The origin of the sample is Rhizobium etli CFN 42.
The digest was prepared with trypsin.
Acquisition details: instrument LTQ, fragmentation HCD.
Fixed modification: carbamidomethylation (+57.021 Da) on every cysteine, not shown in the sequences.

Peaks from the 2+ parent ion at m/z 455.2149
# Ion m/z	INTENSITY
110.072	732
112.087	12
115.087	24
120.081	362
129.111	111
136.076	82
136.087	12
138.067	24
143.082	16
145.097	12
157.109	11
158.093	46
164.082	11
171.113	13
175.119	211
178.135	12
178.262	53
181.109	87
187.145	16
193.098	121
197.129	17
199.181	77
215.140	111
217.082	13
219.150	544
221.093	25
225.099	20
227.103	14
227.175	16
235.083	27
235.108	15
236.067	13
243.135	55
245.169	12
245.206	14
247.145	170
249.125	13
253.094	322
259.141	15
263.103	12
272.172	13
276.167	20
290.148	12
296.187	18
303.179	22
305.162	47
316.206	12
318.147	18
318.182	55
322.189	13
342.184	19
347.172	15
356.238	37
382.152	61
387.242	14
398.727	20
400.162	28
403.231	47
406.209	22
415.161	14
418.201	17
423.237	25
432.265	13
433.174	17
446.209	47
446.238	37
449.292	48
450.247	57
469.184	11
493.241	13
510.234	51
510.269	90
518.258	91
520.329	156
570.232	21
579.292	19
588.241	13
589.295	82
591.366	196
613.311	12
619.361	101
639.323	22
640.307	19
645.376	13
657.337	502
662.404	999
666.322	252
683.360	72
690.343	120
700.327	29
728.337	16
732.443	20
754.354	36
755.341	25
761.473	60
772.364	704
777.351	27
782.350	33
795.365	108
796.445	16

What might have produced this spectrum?
HDFSTFR
Estimated confidence: secure, 99%

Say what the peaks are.
Imm-H 110.07; Imm-R-NH3 112.09; Imm-F 120.08; y1-H2O 157.11; y1-NH3 158.09; y1 175.12; a2 225.10; b2-H2O 235.08; int. FS 235.11; int. TF 249.13; b2 253.09; int. DF 263.10; y2-NH3 305.16; y2 322.19; b3-H2O 382.15; b3 400.16; y3-NH3 406.21; y3 423.24; parent-H2O^2 446.21; b4-H2O 469.18; y4-NH3 493.24; y4 510.27; b5-H2O 570.23; b5 588.24; y5-H2O 639.32; y5-NH3 640.31; y5 657.34; y6-H2O 754.35; y6-NH3 755.34; y6 772.36

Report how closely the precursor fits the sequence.
The calculated m/z comes out at 455.2143, for an error of +1.3 ppm.

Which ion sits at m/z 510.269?
At m/z 510.269: y4, corresponding to the last 4 residues (STFR), charge 1+.

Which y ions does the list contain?
y1, y2, y3, y4, y5 and y6.